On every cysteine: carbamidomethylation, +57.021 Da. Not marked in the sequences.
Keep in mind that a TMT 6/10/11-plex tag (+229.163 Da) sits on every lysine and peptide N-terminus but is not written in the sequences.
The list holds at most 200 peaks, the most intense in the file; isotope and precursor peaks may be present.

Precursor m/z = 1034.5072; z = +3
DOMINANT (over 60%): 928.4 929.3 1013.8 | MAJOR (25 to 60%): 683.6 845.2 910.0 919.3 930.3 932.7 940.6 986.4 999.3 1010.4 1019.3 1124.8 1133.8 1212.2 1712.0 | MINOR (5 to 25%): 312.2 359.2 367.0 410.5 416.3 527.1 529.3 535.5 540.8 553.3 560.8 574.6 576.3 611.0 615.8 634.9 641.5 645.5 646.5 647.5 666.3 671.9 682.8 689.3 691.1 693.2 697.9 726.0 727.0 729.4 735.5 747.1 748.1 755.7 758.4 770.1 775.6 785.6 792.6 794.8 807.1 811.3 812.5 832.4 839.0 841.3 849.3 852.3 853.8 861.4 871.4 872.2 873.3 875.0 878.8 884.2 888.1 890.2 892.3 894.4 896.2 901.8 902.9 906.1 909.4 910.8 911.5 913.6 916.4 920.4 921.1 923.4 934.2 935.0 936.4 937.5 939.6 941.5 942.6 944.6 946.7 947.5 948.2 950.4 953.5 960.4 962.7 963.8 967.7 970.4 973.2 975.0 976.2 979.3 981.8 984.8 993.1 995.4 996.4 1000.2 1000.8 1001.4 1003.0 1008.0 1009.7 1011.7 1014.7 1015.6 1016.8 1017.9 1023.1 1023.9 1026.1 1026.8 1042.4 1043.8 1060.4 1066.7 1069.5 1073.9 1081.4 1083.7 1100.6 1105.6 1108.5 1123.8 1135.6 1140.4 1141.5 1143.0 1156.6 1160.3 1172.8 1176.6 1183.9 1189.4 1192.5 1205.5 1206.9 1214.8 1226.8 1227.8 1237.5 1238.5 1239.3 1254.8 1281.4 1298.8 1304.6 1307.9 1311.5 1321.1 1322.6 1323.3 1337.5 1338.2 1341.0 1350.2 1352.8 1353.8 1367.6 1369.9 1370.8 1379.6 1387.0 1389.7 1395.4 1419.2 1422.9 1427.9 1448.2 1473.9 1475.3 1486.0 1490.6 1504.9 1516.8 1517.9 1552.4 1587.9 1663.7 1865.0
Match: DSGSLGYTINDYM(+15.99)ADLVLPFGVDTHR - good, 90%
Precursor mass error: -0.5 ppm
Bond coverage: 8 of 25
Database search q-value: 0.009
Protein's organism: Paratrimastix pyriformis
Neutral mass: 3100.500 Da
Residues whose order the peaks leave open: D1-S4, G6-Y7, I9-N10, D11-L16, V17-L18, P19-T24, H25-R26
Labelled peaks:
- 928.4: y8
- 929.3: y8 isotope
- 1010.4: b8
- 932.7: y16++
- 909.4: b7
- 576.3: b4
- 1140.4: y10
- 1105.6: b9-H2O
- 689.3: b5
- 666.3: y6-H2O
- 1237.5: b10
- 1865.0: y16
- 312.2: y2
- 911.5: y8-NH3

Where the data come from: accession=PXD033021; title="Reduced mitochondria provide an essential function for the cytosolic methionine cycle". Taxon: Paratrimastix pyriformis. The peptides result from digestion with trypsin. The peptide ions were fragmented by CID; the mass spectrometer was Orbitrap Fusion. Low-resolution MS/MS; allow 0.5 m/z on fragment masses.